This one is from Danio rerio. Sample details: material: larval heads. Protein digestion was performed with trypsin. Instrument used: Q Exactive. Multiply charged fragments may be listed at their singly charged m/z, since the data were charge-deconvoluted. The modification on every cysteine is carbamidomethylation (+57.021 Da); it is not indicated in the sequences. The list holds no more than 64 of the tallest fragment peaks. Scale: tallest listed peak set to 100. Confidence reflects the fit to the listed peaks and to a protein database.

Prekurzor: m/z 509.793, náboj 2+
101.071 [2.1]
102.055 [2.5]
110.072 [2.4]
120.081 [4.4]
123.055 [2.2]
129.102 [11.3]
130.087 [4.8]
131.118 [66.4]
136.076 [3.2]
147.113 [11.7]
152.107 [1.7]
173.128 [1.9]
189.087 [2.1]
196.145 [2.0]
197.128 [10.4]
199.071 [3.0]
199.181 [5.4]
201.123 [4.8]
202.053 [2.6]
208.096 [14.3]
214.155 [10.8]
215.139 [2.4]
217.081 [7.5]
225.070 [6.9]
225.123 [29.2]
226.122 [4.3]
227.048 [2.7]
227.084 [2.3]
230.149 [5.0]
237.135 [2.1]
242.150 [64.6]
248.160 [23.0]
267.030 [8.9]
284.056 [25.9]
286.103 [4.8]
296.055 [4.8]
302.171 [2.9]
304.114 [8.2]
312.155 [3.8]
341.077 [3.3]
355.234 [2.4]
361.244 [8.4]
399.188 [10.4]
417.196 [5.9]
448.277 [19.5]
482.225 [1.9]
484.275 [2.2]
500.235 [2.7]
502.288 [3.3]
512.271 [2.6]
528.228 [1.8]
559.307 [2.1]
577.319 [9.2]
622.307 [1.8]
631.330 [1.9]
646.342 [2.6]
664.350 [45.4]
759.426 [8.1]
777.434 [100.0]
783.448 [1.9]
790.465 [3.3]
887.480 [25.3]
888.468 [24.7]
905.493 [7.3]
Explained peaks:
m/z 101.071: immonium Q
m/z 102.055: immonium E
m/z 129.102: y1-H2O
m/z 130.087: y1-NH3
m/z 147.113: y1
m/z 173.128: internal LS-CO
m/z 189.087: internal SE-CO
m/z 197.128: internal LT-H2O
m/z 199.071: internal SE-H2O
m/z 201.123: internal LS
m/z 214.155: a2
m/z 215.139: internal LT
m/z 217.081: internal SE
m/z 225.123: b2-NH3
m/z 230.149: y2-H2O
m/z 242.150: b2
m/z 248.160: y2
m/z 286.103: internal SES-H2O
m/z 302.171: internal SLT
m/z 304.114: internal SES
m/z 355.234: b3
m/z 361.244: y3
m/z 417.196: internal LSES
m/z 448.277: y4
m/z 559.307: y5-H2O
m/z 577.319: y5
m/z 646.342: y6-H2O
m/z 664.350: y6
m/z 759.426: y7-H2O
m/z 777.434: y7
m/z 887.480: y8-H2O
m/z 888.468: y8-NH3
m/z 905.493: y8
Interpretation: LQLSESLTK, confident, 99%
Molecular formula: C44H79N11O16; Calculated monoisotopic mass: 1017.5706 Da; Matched intensity: 70%; Bond coverage: 8 of 8; Protein match: Apolipoprotein A-Ia (apoa1a, O42363); Precursor neutral mass: 1017.571 Da; Residues the ladder does not order: none